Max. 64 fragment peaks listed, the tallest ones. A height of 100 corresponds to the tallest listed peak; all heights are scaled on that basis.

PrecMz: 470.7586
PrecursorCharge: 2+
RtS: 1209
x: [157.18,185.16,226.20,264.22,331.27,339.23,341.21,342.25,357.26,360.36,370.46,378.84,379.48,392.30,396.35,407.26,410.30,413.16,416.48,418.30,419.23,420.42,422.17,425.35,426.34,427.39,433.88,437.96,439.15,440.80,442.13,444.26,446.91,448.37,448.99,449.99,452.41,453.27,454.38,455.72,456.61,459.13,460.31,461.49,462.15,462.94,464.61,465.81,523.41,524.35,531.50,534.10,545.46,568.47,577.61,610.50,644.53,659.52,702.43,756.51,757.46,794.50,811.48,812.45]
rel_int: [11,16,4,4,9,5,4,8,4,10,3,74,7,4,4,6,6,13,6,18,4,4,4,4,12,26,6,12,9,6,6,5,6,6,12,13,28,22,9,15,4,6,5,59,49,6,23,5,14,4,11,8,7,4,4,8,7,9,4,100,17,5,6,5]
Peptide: SPPQISPSK (0.99)
Modified residues: none; Calculated monoisotopic mass: 939.5025 Da; Mass error: +0.1 ppm; Matched intensity: 50%; Backbone bonds with an ion: 7 of 8; Source protein: BCAS3 microtubule associated cell migration factor (Bcas3, Q8CCN5); Taxon: Mus musculus; Neutral mass: 939.503 Da; Stretches of unproven order: P7-S8
Annotated peaks: [(331.27, "y3"), (418.30, "y4"), (531.50, "y5"), (659.52, "y6"), (756.51, "y7"), (378.84, "y7++"), (427.39, "y8++"), (185.16, "b2"), (410.30, "b4"), (523.41, "b5"), (610.50, "b6"), (794.50, "b8"), (264.22, "b3-H2O"), (392.30, "b4-H2O"), (157.18, "a2"), (461.49, "p-H2O++"), (419.23, "y4 isotope"), (524.35, "b5 isotope"), (757.46, "y7 isotope")]

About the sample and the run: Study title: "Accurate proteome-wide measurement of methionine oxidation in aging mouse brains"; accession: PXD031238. The sample comes from Mus musculus. Sample details: strain: C57BL/6; material: brain cortex. The peptides result from digestion with trypsin. Setup: Orbitrap Fusion Lumos, CID. Fragment masses are of low resolution, good to about 0.5 m/z.